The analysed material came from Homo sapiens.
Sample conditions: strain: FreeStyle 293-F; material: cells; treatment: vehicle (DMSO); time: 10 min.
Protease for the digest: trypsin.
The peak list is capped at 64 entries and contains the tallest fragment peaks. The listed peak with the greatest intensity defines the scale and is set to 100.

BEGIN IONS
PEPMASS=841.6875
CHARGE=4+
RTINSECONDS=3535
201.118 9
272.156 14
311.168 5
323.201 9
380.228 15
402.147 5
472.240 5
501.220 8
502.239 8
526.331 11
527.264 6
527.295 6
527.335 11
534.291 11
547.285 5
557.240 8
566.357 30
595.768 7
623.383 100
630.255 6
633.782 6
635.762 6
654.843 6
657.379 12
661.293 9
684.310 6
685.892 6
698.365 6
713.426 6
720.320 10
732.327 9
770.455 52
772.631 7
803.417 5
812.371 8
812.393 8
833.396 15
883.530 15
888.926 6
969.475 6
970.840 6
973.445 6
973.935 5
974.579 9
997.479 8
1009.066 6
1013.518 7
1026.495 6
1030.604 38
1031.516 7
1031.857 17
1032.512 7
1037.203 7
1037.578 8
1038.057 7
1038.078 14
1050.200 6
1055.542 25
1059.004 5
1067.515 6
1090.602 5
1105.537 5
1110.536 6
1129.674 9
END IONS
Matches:
#1 TVAPSTC[Carbamidomethyl]SKPTC[Carbamidomethyl]PPPELLGGPSVFIFPPK[Carbamidomethyl]PK: 35%
#2 anything else: 65%
Observed mass: 3362.721 Da
Matched peaks:
- y(4), 526.331
- y(5), 623.383
- y(6), 770.455
- y(7), 883.530
- y(8), 1030.604
- y(9), 1129.674
- y(11) 2+, 657.379
- y(12) 2+, 685.892
- y(19) 2+, 1037.578
- y(28) 3+, 1031.516
- b(2), 201.118
- b(3), 272.156
- b(19) 2+, 997.479
- int. PPK[Carbamidomethyl], 380.228
- int. FPPK[Carbamidomethyl], 527.295
- int. PPPEL, 534.291
- int. PSTC[Carbamidomethyl]SK, 661.293
- y(28) 3+ M+1, 1031.857
- y(19) 2+ M+1, 1038.078